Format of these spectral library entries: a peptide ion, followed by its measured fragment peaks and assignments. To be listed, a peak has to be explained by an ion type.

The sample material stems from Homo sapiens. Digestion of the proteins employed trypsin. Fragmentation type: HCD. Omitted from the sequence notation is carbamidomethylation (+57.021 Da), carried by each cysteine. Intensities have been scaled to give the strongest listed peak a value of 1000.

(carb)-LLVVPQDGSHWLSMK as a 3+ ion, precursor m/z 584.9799
[643.305,1000] = y11 2+, [157.098,512] = b1, [129.103,451] = a1, [270.182,404] = b2, [1060.486,147] = y9
[692.839,139] = y12 2+, [147.114,130] = y1, [1285.604,129] = y11, [226.119,123] = internal PQ, [369.251,105] = b3
[213.161,100] = internal LV, [365.186,99] = y3, [945.466,85] = y8, [185.166,81] = internal LV-CO, [171.150,79] = internal VV-CO
[130.087,74] = y1-NH3, [341.146,74] = internal PQD, [664.347,66] = y5, [634.301,64] = y11-H2O 2+, [159.092,60] = W immonium
[201.124,51] = internal LS, [1188.547,50] = y10, [594.779,49] = y10 2+, [101.072,45] = Q immonium, [478.269,44] = y4
[197.129,43] = internal VP, [198.124,43] = internal PQ-CO, [242.188,41] = a2, [169.134,38] = internal VP-CO, [622.258,32] = internal PQDGSH
[278.155,32] = y2, [199.144,28] = internal VV, [173.129,27] = internal LS-CO, [1171.535,25] = y10-NH3
Confidence: almost certain